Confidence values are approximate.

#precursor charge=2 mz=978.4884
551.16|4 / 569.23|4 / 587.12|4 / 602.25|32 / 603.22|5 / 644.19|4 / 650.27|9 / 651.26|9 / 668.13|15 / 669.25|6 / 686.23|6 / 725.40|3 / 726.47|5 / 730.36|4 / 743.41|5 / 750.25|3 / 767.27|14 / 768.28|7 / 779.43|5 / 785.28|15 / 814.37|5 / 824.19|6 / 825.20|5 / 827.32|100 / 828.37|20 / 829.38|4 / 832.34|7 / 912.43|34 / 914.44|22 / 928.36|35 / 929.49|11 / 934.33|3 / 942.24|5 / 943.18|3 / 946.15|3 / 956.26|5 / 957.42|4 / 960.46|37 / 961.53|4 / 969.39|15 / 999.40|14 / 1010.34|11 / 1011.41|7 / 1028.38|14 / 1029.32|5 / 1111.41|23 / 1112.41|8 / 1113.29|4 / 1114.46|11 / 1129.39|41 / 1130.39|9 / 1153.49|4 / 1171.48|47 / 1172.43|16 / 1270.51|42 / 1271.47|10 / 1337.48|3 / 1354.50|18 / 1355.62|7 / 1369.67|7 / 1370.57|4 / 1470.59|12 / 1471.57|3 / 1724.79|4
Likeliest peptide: EENITVVGDATPQPSSVGR 99%
Mass error: +1.4 ppm
Share of listed intensity explained: 76%
Cleavages seen: 12 of 18
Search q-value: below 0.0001
From protein: PTS system glucitol/sorbitol-specific EIIB component (srlE, P56580)
Residues: 114-132
Protein's organism: Escherichia coli
Observed mass: 1954.962 Da
Stretches of unproven order: E2-I4, P14-V17, G18-R19
Peak assignments:
569.23,b5-H2O
587.12,b5
602.25,y6
603.22,y6 M+1
668.13,b6-H2O
686.23,b6
730.36,y7
767.27,b7-H2O
785.28,b7
814.37,a8
824.19,b8-H2O
827.32,y8
828.37,y8 M+1
914.44,y18²⁺
928.36,y9
929.49,y9 M+1
969.39,precursor-H2O²⁺
999.40,y10
1010.34,b10-H2O
1028.38,b10
1029.32,b10 M+1
1111.41,b11-H2O
1114.46,y11
1129.39,b11
1130.39,b11 M+1
1153.49,y12-H2O
1171.48,y12
1172.43,y12 M+1
1270.51,y13
1271.47,y13 M+1
1337.48,b13-NH3
1354.50,b13
1355.62,b13 M+1
1369.67,y14
1370.57,y14 M+1
1470.59,y15
1471.57,y15 M+1
1724.79,b17

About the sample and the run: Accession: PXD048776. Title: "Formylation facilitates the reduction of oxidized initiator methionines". The sample was obtained from Escherichia coli. Experimental condition: method: C18 nanoLC, Orbitrap Fusion Lumos, positive mode, DDA CID. Peptides were produced with trypsin as the protease. For these spectra the fragmentation method was CID. Fragment m/z values are accurate only to about 0.5.